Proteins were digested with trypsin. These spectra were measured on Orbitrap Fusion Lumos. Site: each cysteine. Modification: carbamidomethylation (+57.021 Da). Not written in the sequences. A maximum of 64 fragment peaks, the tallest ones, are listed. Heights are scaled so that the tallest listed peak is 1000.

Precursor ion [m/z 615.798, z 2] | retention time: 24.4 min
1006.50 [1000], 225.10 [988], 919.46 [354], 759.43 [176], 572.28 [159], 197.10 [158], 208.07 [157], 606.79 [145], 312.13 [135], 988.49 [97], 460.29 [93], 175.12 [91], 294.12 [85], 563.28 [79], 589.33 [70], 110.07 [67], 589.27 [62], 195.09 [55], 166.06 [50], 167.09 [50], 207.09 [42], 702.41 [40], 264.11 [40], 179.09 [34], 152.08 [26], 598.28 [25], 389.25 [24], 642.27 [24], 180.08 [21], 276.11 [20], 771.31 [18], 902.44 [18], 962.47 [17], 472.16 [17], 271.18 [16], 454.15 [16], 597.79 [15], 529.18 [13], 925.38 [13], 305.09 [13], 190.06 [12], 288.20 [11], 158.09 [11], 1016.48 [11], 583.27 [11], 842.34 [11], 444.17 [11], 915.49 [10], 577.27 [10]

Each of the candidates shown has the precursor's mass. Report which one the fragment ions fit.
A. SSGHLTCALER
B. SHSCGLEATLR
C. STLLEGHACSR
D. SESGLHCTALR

Candidate B: SHSCGLEATLR. Matching the b and y ions to the spectrum gives 3 for A, 17 for B, 2 for C and 5 for D.

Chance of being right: 99%
Assignments: 1006.50: y9 | 225.10: b2 | 919.46: y8 | 759.43: y7 | 572.28: y10++ | 197.10: a2 | 606.79: precursor-H2O++ | 312.13: b3 | 988.49: y9-H2O | 460.29: y4 | 175.12: y1 | 294.12: b3-H2O | 563.28: y10-H2O++ | 589.33: y5 | 110.07: imm(H) | 207.09: b2-H2O | 702.41: y6 | 389.25: y3 | 642.27: b6 | 771.31: b7 | 902.44: y8-NH3 | 472.16: b4 | 271.18: y2-NH3 | 454.15: b4-H2O | 529.18: b5 | 925.38: b9-H2O | 305.09: int(SCG) | 288.20: y2 | 158.09: y1-NH3 | 842.34: b8 | 444.17: a4